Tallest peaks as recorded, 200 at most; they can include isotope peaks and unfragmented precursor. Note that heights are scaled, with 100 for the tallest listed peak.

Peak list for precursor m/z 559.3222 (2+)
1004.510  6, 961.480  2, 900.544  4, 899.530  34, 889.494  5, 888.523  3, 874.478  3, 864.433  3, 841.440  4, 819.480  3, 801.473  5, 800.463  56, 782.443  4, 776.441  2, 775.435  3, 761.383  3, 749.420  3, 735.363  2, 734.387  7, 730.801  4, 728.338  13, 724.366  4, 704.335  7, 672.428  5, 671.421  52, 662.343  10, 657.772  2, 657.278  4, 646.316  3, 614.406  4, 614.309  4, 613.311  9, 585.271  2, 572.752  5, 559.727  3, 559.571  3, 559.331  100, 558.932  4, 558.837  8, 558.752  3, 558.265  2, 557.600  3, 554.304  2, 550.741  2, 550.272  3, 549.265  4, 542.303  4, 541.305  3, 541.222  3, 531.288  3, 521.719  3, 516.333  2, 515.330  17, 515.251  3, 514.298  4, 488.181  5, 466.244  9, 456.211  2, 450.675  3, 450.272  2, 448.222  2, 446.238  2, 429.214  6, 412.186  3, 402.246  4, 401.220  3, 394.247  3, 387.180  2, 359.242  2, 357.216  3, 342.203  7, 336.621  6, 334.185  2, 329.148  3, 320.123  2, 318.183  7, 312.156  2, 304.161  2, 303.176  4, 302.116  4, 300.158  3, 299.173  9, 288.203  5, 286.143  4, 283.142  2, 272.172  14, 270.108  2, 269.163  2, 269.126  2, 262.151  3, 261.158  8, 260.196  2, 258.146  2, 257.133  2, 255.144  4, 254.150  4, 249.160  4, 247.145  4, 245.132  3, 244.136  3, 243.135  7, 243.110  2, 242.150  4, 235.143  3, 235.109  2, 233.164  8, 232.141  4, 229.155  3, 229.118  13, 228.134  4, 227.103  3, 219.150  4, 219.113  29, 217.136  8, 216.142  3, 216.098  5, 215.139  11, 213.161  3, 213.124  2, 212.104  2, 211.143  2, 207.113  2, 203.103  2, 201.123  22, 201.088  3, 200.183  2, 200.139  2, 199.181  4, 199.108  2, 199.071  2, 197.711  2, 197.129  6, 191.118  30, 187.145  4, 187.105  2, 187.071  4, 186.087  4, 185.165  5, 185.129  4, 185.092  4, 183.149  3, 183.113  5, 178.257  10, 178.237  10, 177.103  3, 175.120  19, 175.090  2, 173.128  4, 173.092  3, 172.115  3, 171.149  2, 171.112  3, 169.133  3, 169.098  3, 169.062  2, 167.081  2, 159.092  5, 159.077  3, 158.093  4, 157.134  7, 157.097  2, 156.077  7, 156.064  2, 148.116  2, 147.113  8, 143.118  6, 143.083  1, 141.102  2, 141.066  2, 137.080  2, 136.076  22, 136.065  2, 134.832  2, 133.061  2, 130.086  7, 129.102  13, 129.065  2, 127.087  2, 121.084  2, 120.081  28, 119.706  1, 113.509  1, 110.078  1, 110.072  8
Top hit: AFVEGVINLR [99%]
Mods: none
Molecular formula: C51H84N14O14
Monoisotopic mass: 1116.6291 Da
Precursor error: +0.6 ppm
Matched intensity: 29%
Bonds covered: 7 of 9
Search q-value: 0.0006
Measured neutral mass: 1116.630 Da
Peptide ends: one end was not made by the enzyme
Peaks accounted for: {"175.120": "y1", "288.203": "y2", "402.246": "y3", "515.330": "y4", "671.421": "y6", "800.463": "y7", "899.530": "y8", "450.272": "y8^2", "219.113": "b2", "318.183": "b3", "158.093": "y1-17", "429.214": "b4-18", "191.118": "a2", "286.143": "int(VEG)", "120.081": "imm. F", "121.084": "imm. F isotope", "516.333": "y4 isotope", "672.428": "y6 isotope", "801.473": "y7 isotope"}

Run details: Sampled organism(s): Moorella thermoacetica ATCC 39073. Conditions of this sample: strain: ATCC 39073. Proteolysis: trypsin. Instrument: Orbitrap Fusion Lumos; fragmentation: HCD.